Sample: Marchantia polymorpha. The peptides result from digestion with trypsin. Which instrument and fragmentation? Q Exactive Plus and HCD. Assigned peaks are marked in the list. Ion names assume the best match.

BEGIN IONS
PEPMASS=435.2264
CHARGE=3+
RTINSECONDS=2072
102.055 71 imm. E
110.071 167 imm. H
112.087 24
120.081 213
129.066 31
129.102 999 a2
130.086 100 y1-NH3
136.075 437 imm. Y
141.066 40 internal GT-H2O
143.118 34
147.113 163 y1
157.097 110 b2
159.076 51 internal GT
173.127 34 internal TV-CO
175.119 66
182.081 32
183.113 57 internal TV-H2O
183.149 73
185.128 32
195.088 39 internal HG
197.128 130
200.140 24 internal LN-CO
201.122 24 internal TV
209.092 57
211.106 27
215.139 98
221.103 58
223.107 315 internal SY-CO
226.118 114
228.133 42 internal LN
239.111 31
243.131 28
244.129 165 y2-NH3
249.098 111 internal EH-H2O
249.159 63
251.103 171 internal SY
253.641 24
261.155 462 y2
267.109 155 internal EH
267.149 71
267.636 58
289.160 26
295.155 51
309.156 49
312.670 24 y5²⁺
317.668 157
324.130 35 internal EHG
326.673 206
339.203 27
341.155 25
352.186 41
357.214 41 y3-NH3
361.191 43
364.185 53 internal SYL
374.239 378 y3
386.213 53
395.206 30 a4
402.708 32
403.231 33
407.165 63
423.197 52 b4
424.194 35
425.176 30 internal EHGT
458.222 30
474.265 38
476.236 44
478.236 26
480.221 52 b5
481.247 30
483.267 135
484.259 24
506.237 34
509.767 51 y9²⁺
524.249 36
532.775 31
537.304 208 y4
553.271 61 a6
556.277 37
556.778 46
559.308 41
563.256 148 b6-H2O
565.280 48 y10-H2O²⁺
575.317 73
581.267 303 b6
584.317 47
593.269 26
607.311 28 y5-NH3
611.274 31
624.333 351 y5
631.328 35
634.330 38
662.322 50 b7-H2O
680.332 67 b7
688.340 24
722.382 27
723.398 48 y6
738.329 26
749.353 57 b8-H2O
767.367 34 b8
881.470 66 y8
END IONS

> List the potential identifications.
GVEHGTVSYLNK
Confidence: confident, 99%

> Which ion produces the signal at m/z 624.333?
Peak m/z 624.333 -> y5: the last 5 residues (SYLNK), charge 1+.

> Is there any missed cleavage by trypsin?
No site was missed.

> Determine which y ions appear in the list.
y1, y2, y3, y4, y5, y6, y8 and y9.

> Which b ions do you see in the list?
b2, b4, b5, b6, b7 and b8.